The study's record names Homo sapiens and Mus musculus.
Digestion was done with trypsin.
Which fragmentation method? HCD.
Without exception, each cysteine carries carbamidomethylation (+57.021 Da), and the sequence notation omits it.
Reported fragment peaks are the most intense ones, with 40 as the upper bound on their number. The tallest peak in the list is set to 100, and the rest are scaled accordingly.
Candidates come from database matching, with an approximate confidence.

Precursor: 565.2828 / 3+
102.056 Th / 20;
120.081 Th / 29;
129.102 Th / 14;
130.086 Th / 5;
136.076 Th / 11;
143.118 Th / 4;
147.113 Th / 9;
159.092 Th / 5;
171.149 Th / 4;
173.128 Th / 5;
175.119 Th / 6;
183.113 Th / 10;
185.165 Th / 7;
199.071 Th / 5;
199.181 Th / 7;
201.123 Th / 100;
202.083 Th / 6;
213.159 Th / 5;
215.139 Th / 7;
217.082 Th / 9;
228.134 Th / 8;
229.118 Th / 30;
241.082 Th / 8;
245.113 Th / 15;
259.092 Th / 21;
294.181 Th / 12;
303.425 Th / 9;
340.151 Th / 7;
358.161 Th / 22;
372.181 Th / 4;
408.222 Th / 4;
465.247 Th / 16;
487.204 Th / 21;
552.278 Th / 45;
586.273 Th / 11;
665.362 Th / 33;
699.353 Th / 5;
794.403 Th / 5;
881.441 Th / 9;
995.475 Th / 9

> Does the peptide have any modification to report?
Negative.

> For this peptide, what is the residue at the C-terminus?
K, that is, lysine.

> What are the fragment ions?
147.11,y1
294.18,y2
408.22,y3
465.25,y4
552.28,y5
665.36,y6
794.40,y7
881.44,y8
995.48,y9
229.12,b2
358.16,b3
487.20,b4
586.27,b5
699.35,b6
129.10,y1-H2O
130.09,y1-NH3
340.15,b3-H2O
201.12,a2
185.17,internal-VL-CO
199.07,internal-SE-H2O
202.08,internal-NS
213.16,internal-VL
217.08,internal-SE
228.13,internal-LN
241.08,internal-EE-H2O
259.09,internal-EE
102.06,imm(E)
120.08,imm(F)

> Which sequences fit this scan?
DLEEVLNSELSGNFK
Certainty: confident, 99%

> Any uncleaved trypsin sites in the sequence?
Count: 0.

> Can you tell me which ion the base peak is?
The signal at m/z 201.123 is annotated a2: the first 2 residues (DL), charge 1+, minus CO.

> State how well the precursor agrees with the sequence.
The calculated m/z comes out at 565.2808, for an error of +3.5 ppm.